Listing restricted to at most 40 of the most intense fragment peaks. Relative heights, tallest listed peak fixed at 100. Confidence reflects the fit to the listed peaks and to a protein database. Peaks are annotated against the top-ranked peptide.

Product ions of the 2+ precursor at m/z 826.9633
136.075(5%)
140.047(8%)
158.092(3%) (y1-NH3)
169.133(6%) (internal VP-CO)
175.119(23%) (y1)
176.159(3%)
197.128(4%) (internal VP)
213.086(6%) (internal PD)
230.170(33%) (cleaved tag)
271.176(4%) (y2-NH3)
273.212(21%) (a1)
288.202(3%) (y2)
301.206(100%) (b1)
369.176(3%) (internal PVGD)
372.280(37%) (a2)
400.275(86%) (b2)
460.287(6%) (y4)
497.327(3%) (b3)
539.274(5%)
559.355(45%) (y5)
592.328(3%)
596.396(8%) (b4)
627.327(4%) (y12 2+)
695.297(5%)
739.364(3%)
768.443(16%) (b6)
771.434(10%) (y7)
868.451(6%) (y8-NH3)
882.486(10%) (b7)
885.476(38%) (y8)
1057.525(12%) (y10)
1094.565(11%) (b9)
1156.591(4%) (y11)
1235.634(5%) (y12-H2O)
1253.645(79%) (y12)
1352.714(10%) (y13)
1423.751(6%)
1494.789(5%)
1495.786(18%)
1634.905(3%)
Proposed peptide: (tmt)-AVPVGDNPDVATLR - very high, 99%
Mods: a TMT 6/10/11-plex tag on the N-terminus; Mass error: +1.5 ppm; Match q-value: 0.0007; Source protein: Uncharacterized protein (NEMVEDRAFT_v1g207973, A7S7G4); Residues: 490-503; Taxon: Nematostella vectensis; Precursor neutral mass: 1651.912 Da; Cleavage: one end was not made by the enzyme; Order not shown by the fragments: G5-D6, P8-D9, A11-T12

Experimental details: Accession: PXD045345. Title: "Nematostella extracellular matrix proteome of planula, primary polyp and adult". Sample species: Nematostella vectensis. Conditions of this sample: material: decellularized mesoglea (extracellular matrix). Proteins were subjected to digestion with trypsin. Tandem mass spectra were obtained on Q Exactive.